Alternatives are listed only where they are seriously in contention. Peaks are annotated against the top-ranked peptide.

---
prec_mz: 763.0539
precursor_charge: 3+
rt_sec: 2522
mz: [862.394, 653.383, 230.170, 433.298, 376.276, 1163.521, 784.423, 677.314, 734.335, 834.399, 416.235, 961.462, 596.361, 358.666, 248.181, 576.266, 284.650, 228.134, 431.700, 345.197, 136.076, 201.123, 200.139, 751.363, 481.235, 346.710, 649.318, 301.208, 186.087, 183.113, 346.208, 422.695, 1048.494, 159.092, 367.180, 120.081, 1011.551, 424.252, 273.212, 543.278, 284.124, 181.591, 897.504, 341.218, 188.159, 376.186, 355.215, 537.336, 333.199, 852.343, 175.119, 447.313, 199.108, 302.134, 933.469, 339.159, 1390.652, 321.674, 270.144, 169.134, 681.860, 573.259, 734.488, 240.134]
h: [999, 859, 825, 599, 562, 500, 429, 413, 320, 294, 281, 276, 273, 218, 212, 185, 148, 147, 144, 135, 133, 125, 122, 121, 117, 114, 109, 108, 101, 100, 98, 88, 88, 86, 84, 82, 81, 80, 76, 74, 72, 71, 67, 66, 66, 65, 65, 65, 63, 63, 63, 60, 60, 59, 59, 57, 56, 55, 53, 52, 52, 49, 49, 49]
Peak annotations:
y1 +K(+229.16): 376.28
y2 +G: 433.30
y3 +Y: 596.36
y4 +G: 653.38
y5 +M: 784.42
y6 +L: 897.50
y7 +N: 1011.55
b1 +(+229.16)-A: 301.21
b2 +D: 416.24
b3 +C(+57.02): 576.27
b4 +T: 677.31
b5 +G: 734.34
b6 +Q: 862.39
b7 +V: 961.46
b8 +S: 1048.49
b9 +D: 1163.52
b11 +IN: 1390.65
a1: 273.21
a4: 649.32
a6: 834.40
a7: 933.47
int(GQ): 186.09
int(QV-CO): 200.14
int(QV): 228.13
int(VSD-H2O): 284.12
int(VSD): 302.13
int(INL): 341.22
immonium Y: 136.08
cleaved tag: 230.17
Call: (+229.16)-ADC(+57.02)TGQVSDINLMGYGK(+229.16)
Certainty: 99%
Alternatives: nothing close
Monoisotopic mass: 2286.1390 Da; Precursor error: +0.4 ppm; Bonds covered: 16 of 16; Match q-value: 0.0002; Protein's organism: Rattus norvegicus; Order not fixed by the main ion series: none

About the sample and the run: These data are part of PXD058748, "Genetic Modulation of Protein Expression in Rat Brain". The sample derives from Rattus norvegicus. Sample details: material: whole brain. Digestion of the proteins employed trypsin. Acquisition: HCD on Orbitrap Fusion.